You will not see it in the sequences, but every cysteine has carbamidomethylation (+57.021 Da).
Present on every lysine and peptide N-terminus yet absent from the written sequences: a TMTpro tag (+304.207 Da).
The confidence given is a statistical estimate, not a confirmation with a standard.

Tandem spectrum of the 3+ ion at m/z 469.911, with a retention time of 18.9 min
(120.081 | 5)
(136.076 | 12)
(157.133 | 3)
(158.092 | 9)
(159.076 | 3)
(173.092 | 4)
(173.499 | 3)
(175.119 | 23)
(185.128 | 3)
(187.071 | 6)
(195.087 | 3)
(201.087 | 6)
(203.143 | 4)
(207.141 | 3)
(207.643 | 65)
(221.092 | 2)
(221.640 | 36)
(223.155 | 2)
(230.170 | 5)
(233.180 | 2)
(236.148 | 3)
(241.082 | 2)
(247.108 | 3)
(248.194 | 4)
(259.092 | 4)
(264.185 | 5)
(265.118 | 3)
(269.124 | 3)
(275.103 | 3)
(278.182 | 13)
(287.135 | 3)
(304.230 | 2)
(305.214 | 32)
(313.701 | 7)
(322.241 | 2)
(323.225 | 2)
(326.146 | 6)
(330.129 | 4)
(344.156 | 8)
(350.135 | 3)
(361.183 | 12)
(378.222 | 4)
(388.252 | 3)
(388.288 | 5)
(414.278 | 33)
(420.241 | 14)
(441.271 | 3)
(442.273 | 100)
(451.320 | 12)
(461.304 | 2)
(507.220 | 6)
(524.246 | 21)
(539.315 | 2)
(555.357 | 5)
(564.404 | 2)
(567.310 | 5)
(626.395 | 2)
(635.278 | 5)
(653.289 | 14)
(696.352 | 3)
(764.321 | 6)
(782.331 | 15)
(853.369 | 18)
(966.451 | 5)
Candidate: HLAEEYGER, probability 99%
Modified residues: only the fixed ones; Chemical formula: C55[13C]7H95N15[15N]2O20; Calculated mass: 1406.7115 Da; Matched intensity: 70%; Bond coverage: 7 of 8; From protein: WD repeat-containing protein 44 (Wdr44, Q9R037); Taxon: Rattus norvegicus; Precursor neutral mass: 1406.711 Da
Interpreted peaks: 136.076: imm Y; 157.133: LA-CO internal; 158.092: y1-NH3; 159.076: GE-CO internal; 173.092: AE-CO internal; 175.119: y1; 185.128: LA internal; 187.071: GE internal; 201.087: AE internal; 221.092: YG internal; 221.640: b1²⁺; 241.082: EE-H2O internal; 259.092: EE internal; 278.182: b2²⁺; 287.135: y2-NH3; 305.214: intact tag; 313.701: b3²⁺; 330.129: AEE internal; 344.156: y3-NH3; 350.135: EYG internal; 361.183: y3; 378.222: b4²⁺; 414.278: a1; 442.273: b1; 507.220: y4-NH3; 524.246: y4; 555.357: b2; 626.395: b3; 635.278: y5-H2O; 653.289: y5; 764.321: y6-H2O; 782.331: y6; 853.369: y7; 966.451: y8

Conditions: The sample was obtained from Rattus norvegicus. Experimental condition: material: whole brain. Digested with trypsin. Which instrument and fragmentation? Orbitrap Fusion and HCD.